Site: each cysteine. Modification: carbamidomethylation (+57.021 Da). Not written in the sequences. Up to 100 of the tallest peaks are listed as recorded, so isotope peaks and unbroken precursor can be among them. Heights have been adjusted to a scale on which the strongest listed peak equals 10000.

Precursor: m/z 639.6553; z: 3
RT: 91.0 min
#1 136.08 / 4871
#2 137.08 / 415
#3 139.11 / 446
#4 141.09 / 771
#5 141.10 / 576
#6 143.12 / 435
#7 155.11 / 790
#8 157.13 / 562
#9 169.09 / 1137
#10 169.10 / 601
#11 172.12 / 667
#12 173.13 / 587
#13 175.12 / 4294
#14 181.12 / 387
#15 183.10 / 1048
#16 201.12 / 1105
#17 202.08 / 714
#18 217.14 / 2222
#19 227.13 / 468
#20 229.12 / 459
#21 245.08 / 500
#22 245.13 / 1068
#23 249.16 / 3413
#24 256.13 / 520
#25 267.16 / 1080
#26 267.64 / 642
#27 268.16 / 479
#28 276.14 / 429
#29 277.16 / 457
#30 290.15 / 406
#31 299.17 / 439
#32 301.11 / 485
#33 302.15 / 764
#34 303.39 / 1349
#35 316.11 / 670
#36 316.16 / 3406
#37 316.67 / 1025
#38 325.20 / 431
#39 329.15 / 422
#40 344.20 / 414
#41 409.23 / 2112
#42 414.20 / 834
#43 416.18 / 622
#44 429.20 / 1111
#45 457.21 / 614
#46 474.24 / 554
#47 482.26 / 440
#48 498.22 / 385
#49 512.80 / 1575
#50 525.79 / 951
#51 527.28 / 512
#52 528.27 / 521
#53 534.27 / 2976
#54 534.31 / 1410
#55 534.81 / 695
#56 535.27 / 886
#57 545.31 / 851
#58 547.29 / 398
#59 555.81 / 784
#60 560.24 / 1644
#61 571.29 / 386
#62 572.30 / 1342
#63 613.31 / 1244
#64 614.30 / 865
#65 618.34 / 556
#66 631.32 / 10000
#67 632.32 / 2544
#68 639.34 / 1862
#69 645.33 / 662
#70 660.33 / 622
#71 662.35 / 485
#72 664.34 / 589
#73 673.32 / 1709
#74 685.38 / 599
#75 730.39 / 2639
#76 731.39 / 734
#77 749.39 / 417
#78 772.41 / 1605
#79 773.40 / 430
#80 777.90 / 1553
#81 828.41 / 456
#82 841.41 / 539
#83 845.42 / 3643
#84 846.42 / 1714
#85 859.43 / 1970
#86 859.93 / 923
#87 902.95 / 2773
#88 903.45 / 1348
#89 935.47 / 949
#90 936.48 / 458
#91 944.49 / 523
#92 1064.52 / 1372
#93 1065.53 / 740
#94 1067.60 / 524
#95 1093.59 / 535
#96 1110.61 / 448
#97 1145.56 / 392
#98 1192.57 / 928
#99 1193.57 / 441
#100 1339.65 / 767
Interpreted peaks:
* 175.12 = y1
* 201.12 = internal DI-CO
* 202.08 = internal SN
* 217.14 = a2
* 229.12 = internal DI
* 245.08 = internal ED
* 245.13 = b2
* 267.64 = y4++
* 290.15 = y2
* 316.11 = internal AED
* 329.15 = internal NVD
* 416.18 = internal SNVD
* 429.20 = internal LAED
* 457.21 = internal PPFD
* 534.27 = y4
* 535.27 = y4 13C
* 560.24 = b5
* 613.31 = y5-H2O
* 614.30 = y5-NH3
* 631.32 = y5
* 632.32 = y5 13C
* 645.33 = a6
* 673.32 = b6
* 730.39 = y6
* 731.39 = y6 13C
* 841.41 = b8-H2O
* 845.42 = y7
* 846.42 = y7 13C
* 859.43 = b8
* 944.49 = y8
* 1145.56 = y10
Matches:
1. MLAEDIVSNVDVPPFDR | 0.99
Chemical formula: C84H133N21O28S
Monoisotopic mass: 1915.9350 Da
Matched intensity: 44%
Bonds covered: 12 of 16
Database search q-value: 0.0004
Residues whose order the peaks leave open: M1-L2, A3-D5, P14-F15

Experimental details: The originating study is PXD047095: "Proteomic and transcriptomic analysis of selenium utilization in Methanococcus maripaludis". The specimen is from Methanococcus maripaludis. Experimental condition: strain: JJ (DSM 2067); genome: CP026606; material: cells; medium: McSe medium. Digestion of the proteins employed trypsin. Recorded with HCD fragmentation (instrument: Q Exactive).